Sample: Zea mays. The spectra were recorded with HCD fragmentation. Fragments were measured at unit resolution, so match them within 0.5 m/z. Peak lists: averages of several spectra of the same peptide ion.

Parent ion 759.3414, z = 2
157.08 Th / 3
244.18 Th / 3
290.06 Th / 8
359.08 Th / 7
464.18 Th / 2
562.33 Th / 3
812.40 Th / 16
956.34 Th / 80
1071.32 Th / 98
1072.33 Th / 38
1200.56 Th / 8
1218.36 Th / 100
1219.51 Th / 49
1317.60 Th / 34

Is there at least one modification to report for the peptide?
No reportable modification.

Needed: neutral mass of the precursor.
Mass (neutral) 1516.668 Da, computed as (m/z − 1.00728) × 2.

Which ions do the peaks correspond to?
y2 290.06
y6 812.40
y8 956.34
y9 1071.32
y10 1218.36
y11 1317.60
b5 562.33
y1-H2O 157.08
y9 13C 1072.33
y10 13C 1219.51

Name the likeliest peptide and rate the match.
- VTVFDGSEETYDR (99%)

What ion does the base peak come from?
The signal at m/z 1218.36 corresponds to y10, namely the last 10 residues (FDGSEETYDR), charge 1+.

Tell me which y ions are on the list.
y2, y6, y8, y9, y10 and y11.